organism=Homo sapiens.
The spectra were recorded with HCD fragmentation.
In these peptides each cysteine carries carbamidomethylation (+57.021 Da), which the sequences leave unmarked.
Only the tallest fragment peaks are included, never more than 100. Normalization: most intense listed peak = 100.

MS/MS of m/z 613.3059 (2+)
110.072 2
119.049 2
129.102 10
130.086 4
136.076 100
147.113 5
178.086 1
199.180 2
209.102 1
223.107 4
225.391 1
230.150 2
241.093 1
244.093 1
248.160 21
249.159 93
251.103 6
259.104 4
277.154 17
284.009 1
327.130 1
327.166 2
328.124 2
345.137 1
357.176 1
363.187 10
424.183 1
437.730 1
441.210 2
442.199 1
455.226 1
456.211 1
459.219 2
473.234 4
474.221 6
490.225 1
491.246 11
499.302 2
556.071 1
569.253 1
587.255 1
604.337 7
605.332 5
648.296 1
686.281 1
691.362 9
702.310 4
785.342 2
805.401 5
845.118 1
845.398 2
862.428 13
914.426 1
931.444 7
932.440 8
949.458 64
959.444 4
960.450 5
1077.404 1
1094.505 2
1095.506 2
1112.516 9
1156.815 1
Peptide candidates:
1. IYSGNSLQDTK (secure, 99%)
Modified residues: none; Precursor error: -1.1 ppm; Explained intensity: 87%; Source protein: Phagosome assembly factor 1 (PHAF1, Q9BSU1); Location: 173-183
Fragment assignments:
136.08 → Y immonium
249.16 → a2
949.46 → y9
248.16 → y2
277.15 → b2
862.43 → y8
491.25 → y4
129.10 → y1-H2O
363.19 → y3
1112.52 → y10
691.36 → y6
932.44 → y9-NH3
931.44 → y9-H2O
251.10 → internal YS
474.22 → y4-NH3
147.11 → y1
805.40 → y7
960.45 → b9-H2O
473.23 → y4-H2O
130.09 → y1-NH3
223.11 → internal YS-CO
259.10 → internal SGN
1095.51 → y10-H2O M+1
1094.51 → y10-H2O
230.15 → y2-H2O
845.40 → y8-NH3
241.09 → internal SGN-H2O
357.18 → internal LQD
244.09 → internal QD